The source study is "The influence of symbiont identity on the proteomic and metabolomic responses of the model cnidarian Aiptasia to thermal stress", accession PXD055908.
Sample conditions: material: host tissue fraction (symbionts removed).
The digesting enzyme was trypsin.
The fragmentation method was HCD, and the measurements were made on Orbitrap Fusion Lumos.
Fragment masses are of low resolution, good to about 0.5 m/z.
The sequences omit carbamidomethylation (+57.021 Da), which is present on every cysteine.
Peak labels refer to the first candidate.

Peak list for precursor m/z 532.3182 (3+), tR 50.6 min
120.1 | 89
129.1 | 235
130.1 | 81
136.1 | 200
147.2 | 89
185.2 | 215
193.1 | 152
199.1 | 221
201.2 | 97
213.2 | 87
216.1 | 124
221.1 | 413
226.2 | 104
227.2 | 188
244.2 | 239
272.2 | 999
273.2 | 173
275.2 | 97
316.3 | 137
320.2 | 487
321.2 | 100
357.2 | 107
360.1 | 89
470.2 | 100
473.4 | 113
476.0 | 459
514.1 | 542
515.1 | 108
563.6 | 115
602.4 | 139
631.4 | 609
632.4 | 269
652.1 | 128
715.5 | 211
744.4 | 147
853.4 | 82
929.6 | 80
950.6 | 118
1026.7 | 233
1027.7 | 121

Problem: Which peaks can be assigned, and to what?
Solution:
147.2  y1 +K
473.4  y4 +TKP
602.4  y5 +E
715.5  y6 +L
929.6  y8 +TI
1026.7  y9 +P
514.1  y9++
563.6  y10++ +V
357.2  b3 +NEL
470.2  b4 +L
129.1  y1-H2O
216.1  a2
226.2  b2-H2O or y2-H2O
227.2  y2-NH3 or b2-NH3
244.2  y2 or b2
1027.7  y9 iso1

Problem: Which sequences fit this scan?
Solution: {"NELLVPTILETKPK": 0.98}

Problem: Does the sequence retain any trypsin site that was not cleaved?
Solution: No missed sites.

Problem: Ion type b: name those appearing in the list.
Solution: b3 and b4.